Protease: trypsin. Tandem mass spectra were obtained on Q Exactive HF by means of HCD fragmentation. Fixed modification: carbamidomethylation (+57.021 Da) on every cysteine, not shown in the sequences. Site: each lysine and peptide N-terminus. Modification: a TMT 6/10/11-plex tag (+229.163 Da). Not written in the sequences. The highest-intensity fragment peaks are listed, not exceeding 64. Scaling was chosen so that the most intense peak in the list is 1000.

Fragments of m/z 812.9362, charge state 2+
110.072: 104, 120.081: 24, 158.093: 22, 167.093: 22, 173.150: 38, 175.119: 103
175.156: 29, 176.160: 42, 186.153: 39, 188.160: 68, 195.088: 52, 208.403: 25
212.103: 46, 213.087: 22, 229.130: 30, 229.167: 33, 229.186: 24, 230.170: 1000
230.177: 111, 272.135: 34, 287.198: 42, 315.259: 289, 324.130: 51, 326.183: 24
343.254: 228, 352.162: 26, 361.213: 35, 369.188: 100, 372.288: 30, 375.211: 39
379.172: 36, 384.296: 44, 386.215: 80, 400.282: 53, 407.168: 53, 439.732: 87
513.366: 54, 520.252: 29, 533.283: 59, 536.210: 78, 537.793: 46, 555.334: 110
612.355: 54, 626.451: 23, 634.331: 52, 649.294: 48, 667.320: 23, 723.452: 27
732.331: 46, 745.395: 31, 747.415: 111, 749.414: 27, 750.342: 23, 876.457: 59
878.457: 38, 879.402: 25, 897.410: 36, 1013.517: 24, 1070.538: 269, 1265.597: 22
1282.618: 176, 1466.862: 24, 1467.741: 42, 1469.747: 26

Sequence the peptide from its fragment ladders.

Neutral mass 1623.858 Da (precursor m/z 812.9362, 2+).

y series read C-terminus first; origin at water plus a proton (19.018):
y1 175.119: +156.101 = R
y3 386.215: +211.096 = maybe N + P; order not shown
y4 533.283: +147.068 = F
y5 634.331: +101.048 = T
y6 747.415: +113.084 = L/I
y7 876.457: +129.042 = E
y8 1013.517: +137.060 = H
y9 1070.538: +57.021 = G
y11 1282.618: +212.080 = maybe D + P; order not shown
Beyond the last y ion, up to the whole peptide (MH+): 342.25 = L/I with the terminal +229.16

b series read N-terminus first; origin at a proton (1.007):
b1 343.254: +342.247 = L/I with the terminal +229.16
b3 555.334: +212.080 = maybe D + P; order not shown
b4 612.355: +57.021 = G
b5 749.414: +137.059 = H
b6 878.457: +129.043 = E

Sequence with mass gaps: L<212.080>GHELTF<211.096>R. L stands for leucine or isoleucine, which have the same mass.

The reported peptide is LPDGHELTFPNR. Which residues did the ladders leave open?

212.080: PD, 212.080 by calculation
211.096: PN, 211.096 by calculation
Its calculated mass is 1623.857 Da, and the precursor gives 1623.858.

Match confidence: 99%
Peak annotations: immonium H (110.07) | immonium F (120.08) | y1-NH3 (158.09) | internal GH-CO (167.09) | y1 (175.12) | internal GH (195.09) | internal PN (212.10) | internal PD (213.09) | tag ion (230.17) | y2-NH3 (272.14) | a1 (315.26) | internal GHE (324.13) | b1 (343.25) | y3-NH3 (369.19) | y3 (386.22) | internal PDGH (407.17) | b6(2+) (439.73) | y4 (533.28) | internal PDGHE (536.21) | b8-H2O(2+) (537.79) | b3 (555.33) | b4 (612.36) | y5 (634.33) | internal PDGHEL (649.29) | y6 (747.42) | b5 (749.41) | y7 (876.46) | b6 (878.46) | y8 (1013.52) | y9 (1070.54) | y11-NH3 (1265.60) | y11 (1282.62)